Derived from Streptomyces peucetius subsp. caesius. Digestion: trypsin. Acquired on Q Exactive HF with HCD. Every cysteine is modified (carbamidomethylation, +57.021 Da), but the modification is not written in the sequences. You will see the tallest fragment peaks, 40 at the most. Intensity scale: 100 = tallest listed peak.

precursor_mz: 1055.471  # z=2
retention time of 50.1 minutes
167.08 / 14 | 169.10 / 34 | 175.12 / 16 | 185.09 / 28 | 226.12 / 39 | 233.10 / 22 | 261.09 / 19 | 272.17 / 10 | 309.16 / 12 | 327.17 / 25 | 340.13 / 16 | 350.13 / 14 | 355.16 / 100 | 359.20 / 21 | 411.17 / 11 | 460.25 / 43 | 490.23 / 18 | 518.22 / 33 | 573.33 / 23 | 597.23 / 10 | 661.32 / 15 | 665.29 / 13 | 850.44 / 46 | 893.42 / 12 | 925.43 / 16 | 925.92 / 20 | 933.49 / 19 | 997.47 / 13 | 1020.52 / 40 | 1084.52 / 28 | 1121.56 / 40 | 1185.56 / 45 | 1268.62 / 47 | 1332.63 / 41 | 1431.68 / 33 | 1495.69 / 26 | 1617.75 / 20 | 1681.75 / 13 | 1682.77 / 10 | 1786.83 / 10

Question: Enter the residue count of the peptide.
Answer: It has 19 residues.

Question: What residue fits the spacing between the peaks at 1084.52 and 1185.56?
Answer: Subtraction gives 101.04, which matches the residue mass of threonine (T) (101.05).

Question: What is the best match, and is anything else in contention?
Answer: EMPAGEYFTSM[Oxidation]GGYLTSRP, 99%

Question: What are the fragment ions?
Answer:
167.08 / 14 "none" | 169.10 / 34 "int PA" | 175.12 / 16 "none" | 185.09 / 28 "none" | 226.12 / 39 "int PAG" | 233.10 / 22 "a2" | 261.09 / 19 "b2" | 272.17 / 10 "y2" | 309.16 / 12 "none" | 327.17 / 25 "none" | 340.13 / 16 "b3-18" | 350.13 / 14 "int GEY" | 355.16 / 100 "int PAGE" | 359.20 / 21 "y3" | 411.17 / 11 "b4-18" | 460.25 / 43 "y4" | 490.23 / 18 "none" | 518.22 / 33 "int PAGEY" | 573.33 / 23 "y5" | 597.23 / 10 "b6-18" | 661.32 / 15 "none" | 665.29 / 13 "int PAGEYF" | 850.44 / 46 "y8" | 893.42 / 12 "y17-64^2" | 925.43 / 16 "y17^2" | 925.92 / 20 "y17^2 iso1" | 933.49 / 19 "none" | 997.47 / 13 "none" | 1020.52 / 40 "y10-64" | 1084.52 / 28 "y10" | 1121.56 / 40 "y11-64" | 1185.56 / 45 "y11" | 1268.62 / 47 "y12-64" | 1332.63 / 41 "y12" | 1431.68 / 33 "y13-64" | 1495.69 / 26 "y13" | 1617.75 / 20 "y15-64" | 1681.75 / 13 "y15" | 1682.77 / 10 "none" | 1786.83 / 10 "none"

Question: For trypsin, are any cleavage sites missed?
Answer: The peptide contains none.